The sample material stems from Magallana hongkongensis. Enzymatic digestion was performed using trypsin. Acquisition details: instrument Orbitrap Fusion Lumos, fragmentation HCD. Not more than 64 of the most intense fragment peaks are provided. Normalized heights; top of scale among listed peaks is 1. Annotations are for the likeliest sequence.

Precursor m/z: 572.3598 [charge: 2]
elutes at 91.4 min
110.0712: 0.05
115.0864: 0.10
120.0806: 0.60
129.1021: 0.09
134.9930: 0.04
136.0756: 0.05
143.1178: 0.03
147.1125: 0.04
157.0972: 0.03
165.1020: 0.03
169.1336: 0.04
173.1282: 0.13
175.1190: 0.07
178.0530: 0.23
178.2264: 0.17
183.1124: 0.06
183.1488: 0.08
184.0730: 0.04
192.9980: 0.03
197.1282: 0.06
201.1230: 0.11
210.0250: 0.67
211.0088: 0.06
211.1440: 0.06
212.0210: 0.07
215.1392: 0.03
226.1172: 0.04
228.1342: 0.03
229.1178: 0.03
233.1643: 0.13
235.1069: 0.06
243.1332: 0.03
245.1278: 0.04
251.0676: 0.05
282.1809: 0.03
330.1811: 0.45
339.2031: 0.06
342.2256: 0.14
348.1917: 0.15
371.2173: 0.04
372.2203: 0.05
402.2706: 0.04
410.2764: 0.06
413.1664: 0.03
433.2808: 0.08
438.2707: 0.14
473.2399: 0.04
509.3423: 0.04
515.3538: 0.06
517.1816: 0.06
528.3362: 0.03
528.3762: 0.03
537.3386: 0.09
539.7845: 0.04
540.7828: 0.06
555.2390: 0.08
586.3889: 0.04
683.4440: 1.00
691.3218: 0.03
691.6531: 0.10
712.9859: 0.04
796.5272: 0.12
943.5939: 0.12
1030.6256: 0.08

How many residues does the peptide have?
11 residues.

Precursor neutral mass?
The expression (m/z − 1.00728) × 2 evaluates to 1142.705 Da.

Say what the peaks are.
y1 +K 147.1125, y4 +GVV 402.2706, y5 +L 515.3538, y6 +A 586.3889, y7 +P 683.4440, y7 2+ 342.2256, y8 +I 796.5272, y9 +F 943.5939, y10 +S 1030.6256, b2 +LS 201.1230, b3 +F 348.1917, y1-H2O 129.1021, b2-H2O 183.1124, b3-H2O 330.1811, a2 173.1282, GV internal 157.0972, IP-CO internal 183.1488, IP internal 211.1440, SF internal 235.1069, IPA internal 282.1809, PALG internal 339.2031, PALGV internal 438.2707, PALGVV internal 537.3386, F immonium 120.0806

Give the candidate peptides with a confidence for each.
LSFIPALGVVK (very strong, 99%)